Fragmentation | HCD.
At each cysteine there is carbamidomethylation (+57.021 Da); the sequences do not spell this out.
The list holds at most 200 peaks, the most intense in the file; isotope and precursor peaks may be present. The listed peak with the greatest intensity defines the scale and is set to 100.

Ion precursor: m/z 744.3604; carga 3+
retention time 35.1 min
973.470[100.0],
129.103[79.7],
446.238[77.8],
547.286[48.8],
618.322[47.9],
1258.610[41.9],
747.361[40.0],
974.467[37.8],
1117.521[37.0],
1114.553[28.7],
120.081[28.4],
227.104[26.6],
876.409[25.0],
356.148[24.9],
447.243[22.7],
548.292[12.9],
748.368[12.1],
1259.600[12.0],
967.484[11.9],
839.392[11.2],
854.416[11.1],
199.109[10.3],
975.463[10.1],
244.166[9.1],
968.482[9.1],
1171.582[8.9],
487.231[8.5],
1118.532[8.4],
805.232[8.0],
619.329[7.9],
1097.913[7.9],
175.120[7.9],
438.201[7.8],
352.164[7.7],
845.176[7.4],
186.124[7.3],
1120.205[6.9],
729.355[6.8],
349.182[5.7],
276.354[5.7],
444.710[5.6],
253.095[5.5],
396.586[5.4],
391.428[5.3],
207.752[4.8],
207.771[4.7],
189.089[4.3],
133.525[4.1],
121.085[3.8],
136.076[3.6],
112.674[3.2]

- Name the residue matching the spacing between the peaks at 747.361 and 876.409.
  A difference of 129.048 is observed; it matches glutamate (E), residue mass 129.043.

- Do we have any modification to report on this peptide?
  No modifications to list.

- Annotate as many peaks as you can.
  y1 +R 175.120
y3 +SS 349.182
y4 +P 446.238
y5 +T 547.286
y6 +A 618.322
y7 +E 747.361
y8 +E 876.409
y9 +P 973.470
y9^2 487.231
y11 +GS 1117.521
b9 854.416
b10 +L 967.484
b11 +F 1114.553
b12 +G 1171.582
b13 +S 1258.610
y7-18 729.355
int TP 199.109
int PE 227.104
int PEE 356.148
int PPGGE 438.201
immonium F 120.081
immonium F M+1 121.085
y4 M+1 447.243
y5 M+1 548.292
y6 M+1 619.329
y7 M+1 748.368
b10 M+1 968.482
y9 M+1 974.467
y9 M+2 975.463
y11 M+1 1118.532

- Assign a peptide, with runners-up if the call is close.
  KPPGGESSNLFGSPEEATPSSR - secure

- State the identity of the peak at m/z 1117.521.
  The annotation at m/z 1117.521 is y11, which stands for the last 11 residues (GSPEEATPSSR), charge 1+.